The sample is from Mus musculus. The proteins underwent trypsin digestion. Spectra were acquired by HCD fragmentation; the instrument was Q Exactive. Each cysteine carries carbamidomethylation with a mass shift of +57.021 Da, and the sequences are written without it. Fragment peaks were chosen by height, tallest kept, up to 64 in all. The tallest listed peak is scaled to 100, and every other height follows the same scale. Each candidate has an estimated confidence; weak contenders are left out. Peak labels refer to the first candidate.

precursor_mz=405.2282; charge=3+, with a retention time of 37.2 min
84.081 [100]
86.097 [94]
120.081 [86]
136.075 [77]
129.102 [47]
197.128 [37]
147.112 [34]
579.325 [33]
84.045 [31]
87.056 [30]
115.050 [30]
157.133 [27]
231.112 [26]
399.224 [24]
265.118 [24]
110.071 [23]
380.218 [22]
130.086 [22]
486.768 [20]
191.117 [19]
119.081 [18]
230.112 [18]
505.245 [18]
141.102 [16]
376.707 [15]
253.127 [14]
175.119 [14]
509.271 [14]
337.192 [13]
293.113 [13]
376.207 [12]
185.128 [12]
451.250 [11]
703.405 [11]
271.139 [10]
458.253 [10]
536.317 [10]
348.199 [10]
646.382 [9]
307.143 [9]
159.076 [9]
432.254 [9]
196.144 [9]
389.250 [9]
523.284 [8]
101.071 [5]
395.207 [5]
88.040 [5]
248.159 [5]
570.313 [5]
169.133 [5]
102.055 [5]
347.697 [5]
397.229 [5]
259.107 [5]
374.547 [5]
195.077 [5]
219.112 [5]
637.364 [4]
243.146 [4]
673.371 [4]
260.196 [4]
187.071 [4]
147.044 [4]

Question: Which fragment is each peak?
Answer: 147.112 (y1 +K); 389.250 (y2 +K[GG]); 536.317 (y3 +F); 673.371 (y4 +H); 337.192 (y4++); 451.250 (y6++ +LD); 486.768 (y7++ +A); 129.102 (y1-H2O); 130.086 (y1-NH3); 523.284 (b5-H2O); 101.071 (a1); 399.224 (precursor-H2O+++); 84.045 (Imm-Q-NH3); 84.081 (Imm-K-NH3); 86.097 (Imm-L/I); 88.040 (Imm-D); 110.071 (Imm-H); 120.081 (Imm-F)

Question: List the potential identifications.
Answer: QLALDHFK[GG]K
Posterior probability: 0.99

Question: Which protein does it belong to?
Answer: Atlastin-3 (Atl3, Q91YH5), residues 392 to 400.